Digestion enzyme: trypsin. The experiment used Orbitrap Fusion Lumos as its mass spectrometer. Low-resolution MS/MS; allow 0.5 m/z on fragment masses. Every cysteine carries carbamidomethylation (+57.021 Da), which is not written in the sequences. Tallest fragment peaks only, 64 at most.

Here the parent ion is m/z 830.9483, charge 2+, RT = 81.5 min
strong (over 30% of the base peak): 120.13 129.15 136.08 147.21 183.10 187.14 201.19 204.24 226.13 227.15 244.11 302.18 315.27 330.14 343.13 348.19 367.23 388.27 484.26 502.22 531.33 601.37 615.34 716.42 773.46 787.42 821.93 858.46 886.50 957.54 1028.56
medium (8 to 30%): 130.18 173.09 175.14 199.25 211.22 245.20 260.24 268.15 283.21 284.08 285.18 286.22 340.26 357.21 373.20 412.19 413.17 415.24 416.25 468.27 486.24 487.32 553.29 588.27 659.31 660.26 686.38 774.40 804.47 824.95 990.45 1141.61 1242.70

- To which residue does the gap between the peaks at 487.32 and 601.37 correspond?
  Gap: 114.05 | Match: asparagine (N) | Residue mass: 114.04

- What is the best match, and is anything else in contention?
  #1 EAFATLAVAADNVGALK 99%

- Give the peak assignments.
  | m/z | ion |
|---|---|
| 120.13 | F immonium |
| 129.15 | y1-H2O |
| 147.21 | y1 |
| 173.09 | a2 |
| 183.10 | b2-H2O |
| 201.19 | b2 |
| 260.24 | y2 |
| 330.14 | b3-H2O |
| 348.19 | b3 |
| 388.27 | y4 |
| 487.32 | y5 |
| 502.22 | b5-H2O |
| 601.37 | y6 |
| 615.34 | b6-H2O |
| 686.38 | b7-H2O |
| 716.42 | y7 |
| 787.42 | y8 |
| 821.93 | precursor-H2O^2+ |
| 858.46 | y9 |
| 957.54 | y10 |
| 1028.56 | y11 |
| 1141.61 | y12 |
| 1242.70 | y13 |

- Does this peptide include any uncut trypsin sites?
  None.

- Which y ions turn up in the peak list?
  y1, y2, y4, y5, y6, y7, y8, y9, y10, y11, y12 and y13.

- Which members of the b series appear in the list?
  b2 and b3.

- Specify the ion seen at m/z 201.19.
  m/z 201.19 is assigned as b2, that is, the first 2 residues (EA), charge 1+.